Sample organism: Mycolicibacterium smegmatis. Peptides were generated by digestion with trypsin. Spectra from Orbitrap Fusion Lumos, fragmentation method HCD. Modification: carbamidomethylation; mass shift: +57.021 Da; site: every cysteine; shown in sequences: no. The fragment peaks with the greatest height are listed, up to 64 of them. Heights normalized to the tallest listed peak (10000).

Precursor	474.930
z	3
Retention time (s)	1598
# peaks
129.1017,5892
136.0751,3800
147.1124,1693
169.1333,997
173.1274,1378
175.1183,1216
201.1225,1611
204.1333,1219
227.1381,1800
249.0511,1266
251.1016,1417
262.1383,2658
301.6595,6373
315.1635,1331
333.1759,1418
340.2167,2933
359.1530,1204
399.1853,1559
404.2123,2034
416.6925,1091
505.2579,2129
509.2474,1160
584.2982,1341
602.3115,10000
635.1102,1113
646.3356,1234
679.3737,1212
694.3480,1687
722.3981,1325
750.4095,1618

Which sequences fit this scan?
NPWKPVVPTAEGK
Probability correct: 0.99

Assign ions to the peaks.
y1-H2O = 129.1017; y1 = 147.1124; y2 = 204.1333; y6++ = 301.6595; y3-H2O = 315.1635; y3 = 333.1759; int(TAEG) = 359.1530; int(PTAE) = 399.1853; y4 = 404.2123; y5 = 505.2579; b4-NH3 = 509.2474; y6-H2O = 584.2982; y6 = 602.3115; b6 = 722.3981

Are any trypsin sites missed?
Zero missed sites.

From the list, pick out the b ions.
b6.

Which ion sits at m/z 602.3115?
The signal at m/z 602.3115 is annotated y6: the last 6 residues (PTAEGK), charge 1+.